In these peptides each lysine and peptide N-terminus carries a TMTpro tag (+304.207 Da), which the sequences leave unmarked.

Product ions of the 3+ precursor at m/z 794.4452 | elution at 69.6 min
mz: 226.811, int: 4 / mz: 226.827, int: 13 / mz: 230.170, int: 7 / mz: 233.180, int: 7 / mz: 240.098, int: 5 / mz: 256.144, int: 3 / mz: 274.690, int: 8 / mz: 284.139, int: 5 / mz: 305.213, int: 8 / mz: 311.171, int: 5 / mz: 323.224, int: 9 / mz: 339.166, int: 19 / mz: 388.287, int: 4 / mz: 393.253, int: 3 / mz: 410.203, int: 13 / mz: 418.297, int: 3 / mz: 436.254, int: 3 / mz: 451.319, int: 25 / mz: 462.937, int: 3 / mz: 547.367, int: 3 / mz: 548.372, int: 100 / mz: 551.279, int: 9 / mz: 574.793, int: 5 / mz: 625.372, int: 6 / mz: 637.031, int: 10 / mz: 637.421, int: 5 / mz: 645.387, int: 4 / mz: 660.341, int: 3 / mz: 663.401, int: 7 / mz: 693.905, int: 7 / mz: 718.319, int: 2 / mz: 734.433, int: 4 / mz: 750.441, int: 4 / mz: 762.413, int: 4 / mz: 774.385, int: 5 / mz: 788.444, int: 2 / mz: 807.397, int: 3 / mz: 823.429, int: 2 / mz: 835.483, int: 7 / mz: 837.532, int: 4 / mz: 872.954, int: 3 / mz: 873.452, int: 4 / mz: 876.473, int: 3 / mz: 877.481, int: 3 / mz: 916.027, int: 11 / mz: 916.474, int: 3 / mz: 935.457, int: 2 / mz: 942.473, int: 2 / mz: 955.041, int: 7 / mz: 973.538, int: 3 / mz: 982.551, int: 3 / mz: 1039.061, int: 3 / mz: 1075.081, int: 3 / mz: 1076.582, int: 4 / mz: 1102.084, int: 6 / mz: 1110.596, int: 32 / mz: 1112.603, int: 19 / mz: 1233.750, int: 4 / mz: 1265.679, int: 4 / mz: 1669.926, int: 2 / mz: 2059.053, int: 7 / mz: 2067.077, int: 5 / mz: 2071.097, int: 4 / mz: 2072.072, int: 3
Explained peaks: y1 +K (451.319), y3 +SV (637.421), y5 +TV (837.532), y8 +PWI (1233.750), y14²⁺ (916.027), y15²⁺ +D (973.538), b1 +M (436.254), b2 +D (551.279), b4 +QQ (807.397), b6 +GA (935.457), b8²⁺ +GR (574.793), b12²⁺ (823.429), b13²⁺ +V (872.954), b14²⁺ +S (916.474), parent-H2O³⁺ (788.444), intact tag (305.213), b13²⁺ isotope (873.452)
Top hit: MDQQGAGRPWITVSVK
Posterior probability: 0.99
Mods: only the fixed ones
Formula: C93[13C]14H175N25[15N]4O29S
Precursor error: -1.9 ppm
Explained intensity: 20%
Cleavages seen: 10 of 15
Taxon: Bdellovibrio bacteriovorus
Residues the ladder does not order: G5-A6, G7-R8, P9-I11

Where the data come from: The biological source of the sample is Bdellovibrio bacteriovorus HD100. Experimental condition: strain: HD100 and K-12 MG1655; material: cell pellet; genotype: wild type; medium: Ca/HEPES buffer. Digestion enzyme: trypsin. Spectra were acquired on Orbitrap Fusion Lumos.